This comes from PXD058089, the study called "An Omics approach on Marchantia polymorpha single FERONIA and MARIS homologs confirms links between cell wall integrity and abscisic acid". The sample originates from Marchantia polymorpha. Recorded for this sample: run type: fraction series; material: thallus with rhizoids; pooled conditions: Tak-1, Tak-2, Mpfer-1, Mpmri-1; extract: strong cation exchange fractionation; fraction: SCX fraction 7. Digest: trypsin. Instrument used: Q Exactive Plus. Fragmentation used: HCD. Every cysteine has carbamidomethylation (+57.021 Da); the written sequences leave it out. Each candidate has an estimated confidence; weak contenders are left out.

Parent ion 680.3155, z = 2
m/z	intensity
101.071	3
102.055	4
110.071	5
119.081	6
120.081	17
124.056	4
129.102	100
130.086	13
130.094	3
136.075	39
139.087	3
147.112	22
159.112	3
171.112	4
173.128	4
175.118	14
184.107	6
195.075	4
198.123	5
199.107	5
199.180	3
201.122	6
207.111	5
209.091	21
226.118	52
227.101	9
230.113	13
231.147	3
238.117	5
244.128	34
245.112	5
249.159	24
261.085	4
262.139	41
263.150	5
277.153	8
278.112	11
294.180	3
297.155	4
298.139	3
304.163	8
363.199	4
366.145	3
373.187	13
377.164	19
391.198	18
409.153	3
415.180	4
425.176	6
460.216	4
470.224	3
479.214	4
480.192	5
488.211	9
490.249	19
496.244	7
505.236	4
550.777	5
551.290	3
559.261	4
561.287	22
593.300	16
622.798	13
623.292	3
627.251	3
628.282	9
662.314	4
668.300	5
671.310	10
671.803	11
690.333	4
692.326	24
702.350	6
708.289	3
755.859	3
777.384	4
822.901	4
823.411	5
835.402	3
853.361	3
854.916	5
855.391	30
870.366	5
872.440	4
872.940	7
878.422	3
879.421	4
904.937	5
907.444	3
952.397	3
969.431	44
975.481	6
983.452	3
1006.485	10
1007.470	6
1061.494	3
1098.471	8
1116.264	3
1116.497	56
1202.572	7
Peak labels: 147.112 = y1+ | 262.139 = y2+ | 377.164 = y3+ | 490.249 = y4+ | 561.287 = y5+ | 692.326 = y6+ | 855.391 = y7+ | 969.431 = y8+ | 1116.497 = y9+ | 622.798 = y10++ | 244.128 = b2+ | 391.198 = b3+ | 505.236 = b4+ | 668.300 = b5+ | 870.366 = b7+ | 983.452 = b8+ | 129.102 = y1-H2O+ | 130.086 = y1-NH3+ | 245.112 = y2-NH3+ | 952.397 = y8-NH3+ | 226.118 = b2-H2O+ | 227.101 = b2-NH3+ | 373.187 = b3-H2O+ | 488.211 = b4-NH3+ | 853.361 = b7-NH3+ | 363.199 = a3+ | 671.310 = prec-H2O++ | 671.803 = prec-NH3++ | 278.112 = NY internal | 366.145 = YMA internal | 409.153 = NYM internal | 415.180 = ALDD internal | 480.192 = NYMA internal | 120.081 = imm. F | 136.075 = imm. Y
Best hit: DKFNYMALDDK 99%
PTMs: none | Formula: C60H90N14O20S | Calculated monoisotopic mass: 1358.6177 Da | Precursor mass error: -0.9 ppm | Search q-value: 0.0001 | Organism: Marchantia polymorpha | Observed mass: 1358.616 Da | Residues whose order the peaks leave open: none